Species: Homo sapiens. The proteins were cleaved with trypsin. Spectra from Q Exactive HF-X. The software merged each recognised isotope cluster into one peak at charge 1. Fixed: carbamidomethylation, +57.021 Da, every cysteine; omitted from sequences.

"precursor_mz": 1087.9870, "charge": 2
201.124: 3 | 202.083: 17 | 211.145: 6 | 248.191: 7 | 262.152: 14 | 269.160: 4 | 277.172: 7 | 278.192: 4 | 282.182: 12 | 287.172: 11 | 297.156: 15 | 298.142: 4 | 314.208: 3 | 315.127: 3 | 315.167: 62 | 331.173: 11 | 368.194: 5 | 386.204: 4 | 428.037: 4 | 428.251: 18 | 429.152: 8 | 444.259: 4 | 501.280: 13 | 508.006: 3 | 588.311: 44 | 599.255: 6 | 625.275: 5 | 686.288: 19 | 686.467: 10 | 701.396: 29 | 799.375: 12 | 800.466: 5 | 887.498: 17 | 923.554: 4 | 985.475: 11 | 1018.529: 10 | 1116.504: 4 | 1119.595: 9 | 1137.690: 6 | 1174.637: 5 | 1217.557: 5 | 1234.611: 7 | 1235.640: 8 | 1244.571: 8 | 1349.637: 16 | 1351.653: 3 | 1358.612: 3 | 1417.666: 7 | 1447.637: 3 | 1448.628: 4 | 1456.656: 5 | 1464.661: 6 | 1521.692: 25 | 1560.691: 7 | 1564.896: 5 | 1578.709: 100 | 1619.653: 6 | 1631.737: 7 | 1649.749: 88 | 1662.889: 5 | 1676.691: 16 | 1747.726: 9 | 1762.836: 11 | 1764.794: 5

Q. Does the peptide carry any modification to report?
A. Yes. Modification entry: phosphorylation on S19.

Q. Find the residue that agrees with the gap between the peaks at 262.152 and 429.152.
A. The residue matching the gap of 167.000 is serine (S) with phosphorylation, residue mass 166.998.

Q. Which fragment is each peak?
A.
262.152: y2 +SR
429.152: y3 +S[Phospho]
599.255: y5 +GI
686.288: y6 +S
799.375: y7 +I
985.475: y9 +SV
1217.557: y11 +TM
1619.653: y15
1676.691: y16 +G
1747.726: y17 +A
202.083: b2 +NS
315.167: b3 +L
428.251: b4 +L
331.173: y3-98
444.259: y4-98
501.280: y5-98
588.311: y6-98
701.396: y7-98
800.466: y8-98
887.498: y9-98
1018.529: y10-98
1119.595: y11-98
1234.611: y12-98
1349.637: y13-98
1464.661: y14-98
1521.692: y15-98
1578.709: y16-98
1649.749: y17-98
1762.836: y18-98
297.156: b3-18
298.142: b3-17
287.172: a3
201.124: internal SL
314.208: internal SLL

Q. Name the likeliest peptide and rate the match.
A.
  NSLLAGGDDDTMSVISGIS[Phospho]SR: probable